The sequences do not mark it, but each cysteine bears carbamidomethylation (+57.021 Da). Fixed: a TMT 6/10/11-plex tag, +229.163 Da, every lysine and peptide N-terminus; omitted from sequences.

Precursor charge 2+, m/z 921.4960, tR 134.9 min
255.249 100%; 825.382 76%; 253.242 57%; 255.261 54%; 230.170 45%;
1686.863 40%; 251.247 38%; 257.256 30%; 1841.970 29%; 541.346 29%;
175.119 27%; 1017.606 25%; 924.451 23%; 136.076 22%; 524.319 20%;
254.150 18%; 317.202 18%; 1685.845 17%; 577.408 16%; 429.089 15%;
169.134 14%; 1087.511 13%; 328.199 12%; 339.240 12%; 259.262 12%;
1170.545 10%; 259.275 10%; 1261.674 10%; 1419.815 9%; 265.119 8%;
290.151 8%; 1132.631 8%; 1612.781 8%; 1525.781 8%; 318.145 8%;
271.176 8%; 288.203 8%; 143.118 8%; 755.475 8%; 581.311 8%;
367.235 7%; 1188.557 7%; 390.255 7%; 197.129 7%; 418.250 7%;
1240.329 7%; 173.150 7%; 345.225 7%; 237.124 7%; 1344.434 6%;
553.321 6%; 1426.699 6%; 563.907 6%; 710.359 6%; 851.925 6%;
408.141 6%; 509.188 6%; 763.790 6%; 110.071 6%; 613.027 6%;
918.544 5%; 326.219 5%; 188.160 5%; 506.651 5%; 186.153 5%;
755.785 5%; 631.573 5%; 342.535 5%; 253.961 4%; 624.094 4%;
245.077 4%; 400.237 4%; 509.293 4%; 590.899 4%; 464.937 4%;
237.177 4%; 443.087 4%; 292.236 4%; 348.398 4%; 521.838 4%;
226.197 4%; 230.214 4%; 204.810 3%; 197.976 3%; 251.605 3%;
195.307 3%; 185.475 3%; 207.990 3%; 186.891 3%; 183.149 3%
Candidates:
#1 STYEDVYTLPVGIR - very strong
Modifications: only the fixed ones | Chemical formula: C81[13C]4H133N18[15N]O26 | Mass error: +0.0 ppm | Species: Cyprinodon variegatus | Measured neutral mass: 1840.977 Da
Marked peaks: y1+ at 175.119; y2+ at 288.203; y3+ at 345.225; y5+ at 541.346; y7+ at 755.475; y8+ at 918.544; y9+ at 1017.606; y10+ at 1132.631; y11+ at 1261.674; y13+ at 1525.781; b1+ at 317.202; b2+ at 418.250; b3+ at 581.311; b4+ at 710.359; b5+ at 825.382; b6+ at 924.451; b7+ at 1087.511; b8+ at 1188.557; y2-NH3+ at 271.176; y3-NH3+ at 328.199; y5-NH3+ at 524.319; b2-H2O+ at 400.237; b8-H2O+ at 1170.545; a2+ at 390.255; a3+ at 553.321; internal PVG at 254.150; internal LPVG at 367.235; internal YED at 408.141; internal TYED at 509.188; immonium Y at 136.076; intact tag at 230.170

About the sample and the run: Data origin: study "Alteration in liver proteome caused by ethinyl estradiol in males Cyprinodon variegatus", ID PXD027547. Organism(s): Cyprinodon variegatus. Recorded for this sample: run type: fraction series; material: liver; sex: male; TMT mix: 5 ethinyl estradiol 100 ng/L pools and 5 solvent control (DMSO) pools; time: 7 days exposure. Proteins were cut into peptides with trypsin. Instrument = LTQ Orbitrap Elite.